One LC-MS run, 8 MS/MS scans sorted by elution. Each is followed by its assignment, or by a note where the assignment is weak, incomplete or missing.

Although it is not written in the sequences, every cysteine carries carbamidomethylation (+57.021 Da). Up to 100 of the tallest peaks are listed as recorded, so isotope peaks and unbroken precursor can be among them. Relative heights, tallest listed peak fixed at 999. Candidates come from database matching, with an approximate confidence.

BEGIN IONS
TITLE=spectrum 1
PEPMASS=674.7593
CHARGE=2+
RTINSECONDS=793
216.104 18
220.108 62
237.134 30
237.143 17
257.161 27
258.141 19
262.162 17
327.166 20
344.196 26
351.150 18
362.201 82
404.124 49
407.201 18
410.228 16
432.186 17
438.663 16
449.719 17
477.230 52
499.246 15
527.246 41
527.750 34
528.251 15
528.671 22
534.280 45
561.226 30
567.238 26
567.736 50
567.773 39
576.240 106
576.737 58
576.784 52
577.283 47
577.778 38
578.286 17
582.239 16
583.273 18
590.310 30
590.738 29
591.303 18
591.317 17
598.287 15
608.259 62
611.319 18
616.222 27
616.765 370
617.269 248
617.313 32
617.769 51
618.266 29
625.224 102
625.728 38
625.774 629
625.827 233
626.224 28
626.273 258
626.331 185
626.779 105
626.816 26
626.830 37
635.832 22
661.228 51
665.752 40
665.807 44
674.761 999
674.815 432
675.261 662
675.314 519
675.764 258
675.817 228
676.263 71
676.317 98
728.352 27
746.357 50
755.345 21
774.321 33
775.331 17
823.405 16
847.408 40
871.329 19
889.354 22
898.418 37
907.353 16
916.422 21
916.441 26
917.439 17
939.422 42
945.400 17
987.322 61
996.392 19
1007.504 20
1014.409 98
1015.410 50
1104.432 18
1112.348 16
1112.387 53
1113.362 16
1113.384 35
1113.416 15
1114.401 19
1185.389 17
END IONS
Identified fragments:
362.20,y3 +SQK
477.23,y4 +D
590.31,y5 +L
945.40,y8 +TSS[Phospho]
1112.39,y9 +S[Phospho]
625.22,y10(2+) +H
237.13,b2 +VH
404.12,b3 +S[Phospho]
987.32,b8
257.16,y2-H2O
258.14,y2-NH3
344.20,y3-H2O
746.36,y7-H3PO4
847.41,y8-H3PO4
1014.41,y9-H3PO4
576.24,y10-H3PO4(2+)
616.22,y10-H2O(2+)
407.20,b4-H3PO4
661.23,b6-H3PO4
774.32,b7-H3PO4
889.35,b8-H3PO4
528.67,b9-H2O(2+)
1104.43,b10-H3PO4
1185.39,b10-NH3
625.77,p-H3PO4(2+)
665.75,p-H2O(2+)
674.76,p(2+)
576.74,y10-H3PO4(2+)+i
591.32,y5+i
625.73,y10(2+)+i
626.22,y10(2+)+2i
626.27,p-H3PO4(2+)+i
626.78,p-H3PO4(2+)+2i
675.26,p(2+)+i
675.76,p(2+)+2i
676.26,p(2+)+3i
775.33,b7-H3PO4+i
1015.41,y9-H3PO4+i
1113.38,y9+i
Likeliest peptide: VHS[Phospho]TSS[Phospho]LDSQK - low, 55% / VHS[Phospho]TS[Phospho]SLDSQK - low, 40%
The fragments leave the site open.
From protein: Spatacsin (SPG11, Q96JI7)
Protein positions: 1953-1963
Organism: Homo sapiens

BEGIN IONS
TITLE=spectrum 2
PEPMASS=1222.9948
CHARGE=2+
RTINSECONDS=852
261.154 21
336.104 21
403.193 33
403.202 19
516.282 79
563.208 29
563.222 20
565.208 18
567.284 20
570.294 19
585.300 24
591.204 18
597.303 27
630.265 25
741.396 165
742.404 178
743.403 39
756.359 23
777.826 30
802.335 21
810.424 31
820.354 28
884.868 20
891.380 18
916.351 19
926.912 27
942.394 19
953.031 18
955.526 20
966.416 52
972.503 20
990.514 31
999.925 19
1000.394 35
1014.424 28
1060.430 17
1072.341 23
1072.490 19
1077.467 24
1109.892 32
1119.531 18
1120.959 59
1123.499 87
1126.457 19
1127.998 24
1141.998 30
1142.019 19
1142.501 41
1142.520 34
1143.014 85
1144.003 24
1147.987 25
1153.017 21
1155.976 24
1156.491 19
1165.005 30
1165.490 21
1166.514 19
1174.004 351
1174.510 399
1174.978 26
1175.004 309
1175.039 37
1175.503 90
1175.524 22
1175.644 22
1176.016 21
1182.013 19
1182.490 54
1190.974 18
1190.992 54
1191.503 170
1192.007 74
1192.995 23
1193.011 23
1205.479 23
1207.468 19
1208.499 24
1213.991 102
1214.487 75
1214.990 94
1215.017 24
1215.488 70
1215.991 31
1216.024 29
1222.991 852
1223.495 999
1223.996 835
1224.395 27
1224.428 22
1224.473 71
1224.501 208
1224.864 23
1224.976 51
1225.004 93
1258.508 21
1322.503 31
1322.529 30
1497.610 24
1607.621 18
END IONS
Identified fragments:
403.20,y3 +NNR
516.28,y4 +L
741.40,y6 +PQ
1123.50,y10
1120.96,y19(2+)
563.21,b5
820.35,b7 +KE
1207.47,b10 +EEE
1322.50,b11 +D
810.42,y7-H3PO4
891.38,y7-NH3
1607.62,y14-H2O
802.34,b7-H2O
1060.43,b9-H2O
916.35,b17-H3PO4(2+)
1174.00,p-H3PO4(2+)
1190.99,p-CH4SO(2+)
1213.99,p-H2O(2+)
1222.99,p(2+)
567.28,int(PQLNN)
1174.51,p-H3PO4(2+)+i
1175.00,p-H3PO4(2+)+2i
1175.50,p-H3PO4(2+)+3i
1214.49,p-H2O(2+)+i
1214.99,p-H2O(2+)+2i
1215.49,p-H2O(2+)+3i
1223.50,p(2+)+i
1224.00,p(2+)+2i
Likeliest peptide: GM[Oxidation]KDDKEEEEDGTGS[Phospho]PQLNNR - fairly high, 85% / other - very low, 15%
Chemical formula: C92H150N29O45PS
Error: -2.0 ppm
From protein: Beta-arrestin-1 (ARRB1, P49407)
Protein positions: 398-418
Organism: Homo sapiens
Order not fixed by the main ion series: G1-M2, K3-D5, K6-E7, G12-S15, P16-Q17, N19-R21

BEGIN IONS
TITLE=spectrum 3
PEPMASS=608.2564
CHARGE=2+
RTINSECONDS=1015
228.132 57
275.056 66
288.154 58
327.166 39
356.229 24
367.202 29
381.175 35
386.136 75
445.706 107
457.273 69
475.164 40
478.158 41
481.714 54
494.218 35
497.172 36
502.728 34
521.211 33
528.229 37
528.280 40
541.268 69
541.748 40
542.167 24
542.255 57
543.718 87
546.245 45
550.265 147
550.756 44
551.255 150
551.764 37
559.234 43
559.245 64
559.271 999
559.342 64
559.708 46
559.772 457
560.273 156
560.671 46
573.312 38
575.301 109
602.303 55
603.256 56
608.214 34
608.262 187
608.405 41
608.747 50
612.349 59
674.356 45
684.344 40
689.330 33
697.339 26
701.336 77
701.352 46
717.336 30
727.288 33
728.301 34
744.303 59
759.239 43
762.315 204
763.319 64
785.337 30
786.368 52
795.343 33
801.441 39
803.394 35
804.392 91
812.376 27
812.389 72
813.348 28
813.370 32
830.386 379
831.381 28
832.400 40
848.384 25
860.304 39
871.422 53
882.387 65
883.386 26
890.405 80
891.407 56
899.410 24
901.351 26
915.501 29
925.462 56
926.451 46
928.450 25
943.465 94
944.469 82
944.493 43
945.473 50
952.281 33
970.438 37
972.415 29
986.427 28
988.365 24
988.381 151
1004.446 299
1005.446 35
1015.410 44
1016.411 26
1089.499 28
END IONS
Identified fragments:
386.14,y3 +ISS[Phospho]
759.24,y6 +DEE
860.30,y7 +T
988.38,y8 +K
228.13,b2 +LN
356.23,b3 +K
457.27,b4 +T
701.35,b6 +DE
830.39,b7 +E
943.47,b8 +I
288.15,y3-H3PO4
497.17,y4-H2O
546.25,y5-H3PO4
762.32,y7-H3PO4
890.41,y8-H3PO4
445.71,y8-H3PO4(2+)
1004.45,y9-H3PO4
502.73,y9-H3PO4(2+)
812.38,b7-H2O
813.37,b7-NH3
925.46,b8-H2O
926.45,b8-NH3
559.27,p-H3PO4(2+)
608.26,p(2+)
475.16,int(TDEE)
559.77,p-H3PO4(2+)+i
560.27,p-H3PO4(2+)+2i
763.32,y7-H3PO4+i
891.41,y8-H3PO4+i
944.47,b8+i
945.47,b8+2i
1005.45,y9-H3PO4+i
Likeliest peptide: LNKTDEEISS[Phospho] - medium, 80% / LNKTDEEIS[Phospho]S - very low, 20%
The fragments leave the site open.
From protein: Syntaxin-binding protein 1 (STXBP1, P61764)
Protein positions: 585-594
Organism: Homo sapiens

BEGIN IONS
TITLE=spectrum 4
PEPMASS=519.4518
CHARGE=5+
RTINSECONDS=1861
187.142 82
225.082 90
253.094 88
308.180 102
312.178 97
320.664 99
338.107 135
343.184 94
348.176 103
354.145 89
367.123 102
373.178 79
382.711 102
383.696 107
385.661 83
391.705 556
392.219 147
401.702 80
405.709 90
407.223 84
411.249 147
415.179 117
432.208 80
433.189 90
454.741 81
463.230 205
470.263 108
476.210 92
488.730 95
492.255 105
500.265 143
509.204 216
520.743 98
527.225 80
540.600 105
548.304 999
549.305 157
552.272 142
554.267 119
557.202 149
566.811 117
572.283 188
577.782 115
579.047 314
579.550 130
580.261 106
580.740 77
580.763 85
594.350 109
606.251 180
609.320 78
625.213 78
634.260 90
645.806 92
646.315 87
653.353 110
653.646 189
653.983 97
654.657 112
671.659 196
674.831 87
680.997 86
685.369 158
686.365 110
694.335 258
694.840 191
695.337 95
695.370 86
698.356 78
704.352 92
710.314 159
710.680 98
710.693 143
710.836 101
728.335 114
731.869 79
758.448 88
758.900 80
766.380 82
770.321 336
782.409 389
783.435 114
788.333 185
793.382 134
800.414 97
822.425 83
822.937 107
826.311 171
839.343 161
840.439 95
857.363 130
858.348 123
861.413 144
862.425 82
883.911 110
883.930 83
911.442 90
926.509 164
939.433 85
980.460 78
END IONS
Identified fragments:
312.18,y2 +HR
411.25,y3 +V
548.30,y4 +H
685.37,y5 +H
343.18,y5(2+)
782.41,y6 +P
391.71,y6(2+)
645.81,y10(2+)
694.34,y11(2+) +P
463.23,y11(3+)
911.44,y15(2+)
653.65,y16(3+) +H
728.34,b19(3+)
253.09,a2
509.20,int(HQQD)
549.31,y4+i
653.98,y16(3+)+i
694.84,y11(2+)+i
695.34,y11(2+)+2i
Likeliest peptide: S[Phospho]LALVAHTGYLPHQQDPHHVHR - medium, 80% / SLALVAHTGY[Phospho]LPHQQDPHHVHR - very low, 5% / other - very low, 15%
The fragments leave the site open.
From protein: DmX-like protein 1 (DMXL1, Q9Y485)
Protein positions: 324-345
Organism: Homo sapiens

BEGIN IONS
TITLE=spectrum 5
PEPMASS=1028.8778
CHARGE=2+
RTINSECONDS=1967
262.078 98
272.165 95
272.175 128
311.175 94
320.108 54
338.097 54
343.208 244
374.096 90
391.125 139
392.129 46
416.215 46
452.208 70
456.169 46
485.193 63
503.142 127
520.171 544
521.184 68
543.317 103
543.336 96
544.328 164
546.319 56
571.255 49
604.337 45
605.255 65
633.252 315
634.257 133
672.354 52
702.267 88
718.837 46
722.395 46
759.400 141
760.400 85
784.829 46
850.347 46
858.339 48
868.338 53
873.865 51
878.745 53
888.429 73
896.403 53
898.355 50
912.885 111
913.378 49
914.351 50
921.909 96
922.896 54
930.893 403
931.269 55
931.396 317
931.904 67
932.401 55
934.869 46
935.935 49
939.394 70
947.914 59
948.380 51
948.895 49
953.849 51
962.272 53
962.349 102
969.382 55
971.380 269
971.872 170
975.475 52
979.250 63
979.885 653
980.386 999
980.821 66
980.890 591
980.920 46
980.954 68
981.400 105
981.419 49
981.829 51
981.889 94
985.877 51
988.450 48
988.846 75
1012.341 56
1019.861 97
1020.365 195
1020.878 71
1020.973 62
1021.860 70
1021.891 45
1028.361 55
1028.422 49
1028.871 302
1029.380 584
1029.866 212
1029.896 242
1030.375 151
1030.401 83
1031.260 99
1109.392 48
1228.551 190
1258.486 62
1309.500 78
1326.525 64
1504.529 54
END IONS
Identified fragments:
272.18,y2 +PR
343.21,y3 +A
543.32,y5 +SL
759.40,y7 +SE
888.43,y8 +E
975.48,y9 +S
898.36,y15(2+)
391.13,b3 +M[Oxidation]NE
520.17,b4 +E
633.25,b5 +I
1326.53,y12-H3PO4
784.83,y14-H3PO4(2+)
374.10,b3-NH3
503.14,b4-NH3
702.27,b6-H3PO4
605.26,a5
979.89,p-H3PO4(2+)
1019.86,p-H2O(2+)
1020.37,p-NH3(2+)
1028.87,p(2+)
392.13,b3+i
634.26,b5+i
760.40,y7+i
980.39,p-H3PO4(2+)+i
980.89,p-H3PO4(2+)+2i
1029.38,p(2+)+i
Likeliest peptide: M[Oxidation]NEEIS[Phospho]S[Phospho]DSESESLAPR - fairly high, 95%
Chemical formula: C74H123N21O41P2S
Error: +1.4 ppm
From protein: U3 small nucleolar RNA-interacting protein 2 (RRP9, O43818)
Protein positions: 45-61
Organism: Homo sapiens
Order not fixed by the main ion series: M1-N2, S6-D8, S11-E12, S13-L14, P16-R17

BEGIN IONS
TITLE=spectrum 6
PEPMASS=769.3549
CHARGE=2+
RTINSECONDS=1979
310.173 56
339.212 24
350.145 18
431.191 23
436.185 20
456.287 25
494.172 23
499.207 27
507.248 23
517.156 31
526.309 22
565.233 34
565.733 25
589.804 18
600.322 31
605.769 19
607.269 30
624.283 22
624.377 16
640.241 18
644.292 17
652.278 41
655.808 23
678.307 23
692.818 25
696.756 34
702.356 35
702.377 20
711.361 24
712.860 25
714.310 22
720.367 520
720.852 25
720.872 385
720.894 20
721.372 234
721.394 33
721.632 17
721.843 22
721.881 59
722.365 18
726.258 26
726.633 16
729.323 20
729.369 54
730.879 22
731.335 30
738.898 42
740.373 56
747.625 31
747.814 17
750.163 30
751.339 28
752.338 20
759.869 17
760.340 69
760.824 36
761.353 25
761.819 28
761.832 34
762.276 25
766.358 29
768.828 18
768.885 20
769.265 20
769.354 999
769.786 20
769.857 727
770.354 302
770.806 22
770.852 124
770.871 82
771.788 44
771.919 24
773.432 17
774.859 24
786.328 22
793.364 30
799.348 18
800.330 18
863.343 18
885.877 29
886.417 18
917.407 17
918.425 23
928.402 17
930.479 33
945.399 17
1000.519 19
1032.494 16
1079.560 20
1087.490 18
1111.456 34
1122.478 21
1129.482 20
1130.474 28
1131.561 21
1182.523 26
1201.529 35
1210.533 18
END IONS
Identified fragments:
310.17,y2 +YK
886.42,y7
652.28,b5
799.35,b6 +F
928.40,b7 +E
1129.48,b9 +NS
565.23,b9(2+)
339.21,b3-H3PO4
1111.46,b9-H2O
1210.53,b10-H2O
605.77,b10-H2O(2+)
624.28,a5
720.37,p-H3PO4(2+)
760.34,p-H2O(2+)
760.82,p-NH3(2+)
769.35,p(2+)
565.73,b9(2+)+i
720.87,p-H3PO4(2+)+i
721.37,p-H3PO4(2+)+2i
769.86,p(2+)+i
770.35,p(2+)+2i
770.85,p(2+)+3i
Likeliest peptide: RLS[Phospho]SQFENSVYK - medium, 80% / RLSS[Phospho]QFENSVYK - very low, 20%
The fragments leave the site open.
From protein: MORC family CW-type zinc finger protein 3 (MORC3, Q14149)
Protein positions: 558-569
Organism: Homo sapiens

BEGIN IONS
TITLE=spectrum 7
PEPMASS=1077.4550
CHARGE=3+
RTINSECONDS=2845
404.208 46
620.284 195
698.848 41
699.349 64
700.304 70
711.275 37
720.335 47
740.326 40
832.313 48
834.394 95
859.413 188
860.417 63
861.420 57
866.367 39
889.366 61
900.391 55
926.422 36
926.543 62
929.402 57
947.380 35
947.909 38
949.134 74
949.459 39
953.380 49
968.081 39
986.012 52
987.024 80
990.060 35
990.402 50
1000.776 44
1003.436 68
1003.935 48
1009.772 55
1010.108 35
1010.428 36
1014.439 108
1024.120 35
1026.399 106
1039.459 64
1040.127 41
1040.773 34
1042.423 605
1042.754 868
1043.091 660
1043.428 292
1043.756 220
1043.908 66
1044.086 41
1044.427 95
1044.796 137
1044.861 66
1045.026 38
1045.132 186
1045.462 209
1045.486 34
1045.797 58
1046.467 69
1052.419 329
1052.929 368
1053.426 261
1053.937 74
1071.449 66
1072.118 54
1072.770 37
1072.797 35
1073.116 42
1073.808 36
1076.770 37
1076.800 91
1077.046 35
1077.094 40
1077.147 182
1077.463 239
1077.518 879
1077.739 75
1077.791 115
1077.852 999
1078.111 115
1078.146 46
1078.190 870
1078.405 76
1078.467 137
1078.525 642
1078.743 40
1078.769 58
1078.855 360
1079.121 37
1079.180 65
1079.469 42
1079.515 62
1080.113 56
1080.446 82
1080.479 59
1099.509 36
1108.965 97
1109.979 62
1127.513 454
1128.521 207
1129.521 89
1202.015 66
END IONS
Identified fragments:
404.21,y4
620.28,y6 +SE
859.41,y9 +PAA
1026.40,y10 +S[Phospho]
832.31,y15(2+)
953.38,y17(2+) +EL
1052.42,y19(2+) +PT
1108.97,y20(2+) +L
1044.43,y29(3+)
700.30,b7
900.39,b9 +EA
1014.44,b10 +N
1127.51,b11 +L
1003.44,y19-H3PO4(2+)
1043.91,y19-NH3(2+)
1044.80,p-H3PO4(3+)
1071.45,p-H2O(3+)
860.42,y9+i
861.42,y9+2i
1003.94,y19-H3PO4(2+)+i
1045.13,p-H3PO4(3+)+i
1045.46,p-H3PO4(3+)+2i
1045.80,p-H3PO4(3+)+3i
1052.93,y19(2+)+i
1053.43,y19(2+)+2i
1053.94,y19(2+)+3i
1128.52,b11+i
1129.52,b11+2i
Likeliest peptide: VEGSPTEEANLPTELQDNS[Phospho]LS[Phospho]PAASEAGEK - medium, 80% / VEGSPTEEANLPT[Phospho]ELQDNSLS[Phospho]PAASEAGEK - very low, 5%
The fragments leave the site open.
From protein: Lipopolysaccharide-responsive and beige-like anchor protein (LRBA, P50851)
Protein positions: 1115-1144
Organism: Homo sapiens

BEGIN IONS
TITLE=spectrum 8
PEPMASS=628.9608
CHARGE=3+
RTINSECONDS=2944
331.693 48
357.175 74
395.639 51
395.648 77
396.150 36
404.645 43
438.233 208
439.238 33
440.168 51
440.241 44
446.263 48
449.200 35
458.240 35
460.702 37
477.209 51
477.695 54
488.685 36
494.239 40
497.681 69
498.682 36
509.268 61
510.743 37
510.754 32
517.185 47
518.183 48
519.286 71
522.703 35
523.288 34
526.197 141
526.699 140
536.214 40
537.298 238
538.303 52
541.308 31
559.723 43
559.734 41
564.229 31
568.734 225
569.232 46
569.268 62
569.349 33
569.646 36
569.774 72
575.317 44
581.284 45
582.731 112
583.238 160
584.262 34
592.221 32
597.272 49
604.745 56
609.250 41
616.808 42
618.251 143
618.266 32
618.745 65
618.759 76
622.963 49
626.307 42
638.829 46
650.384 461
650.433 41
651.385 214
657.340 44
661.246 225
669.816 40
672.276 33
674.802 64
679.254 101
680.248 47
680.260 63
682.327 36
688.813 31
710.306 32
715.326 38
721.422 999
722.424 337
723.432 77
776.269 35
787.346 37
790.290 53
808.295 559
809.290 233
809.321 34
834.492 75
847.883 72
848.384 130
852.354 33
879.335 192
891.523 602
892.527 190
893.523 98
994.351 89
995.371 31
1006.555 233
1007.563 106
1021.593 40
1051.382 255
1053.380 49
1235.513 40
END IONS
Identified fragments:
834.49,y7
891.52,y8 +G
446.26,y8(2+)
994.35,b7
497.68,b7(2+)
1051.38,b8 +G
526.20,b8(2+)
488.69,b7-H2O(2+)
477.21,b8-H3PO4(2+)
517.19,b8-H2O(2+)
622.96,p-H2O(3+)
526.70,b8(2+)+i
892.53,y8+i
893.52,y8+2i
Likeliest peptide: KLNT[Phospho]ET[Phospho]FGVSGRFLR - low, 60% / other - low, 40%

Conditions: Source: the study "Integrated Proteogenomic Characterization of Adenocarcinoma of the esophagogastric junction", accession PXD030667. The specimen is from Homo sapiens. The sample was digested using trypsin. The peptides were measured on autoflex.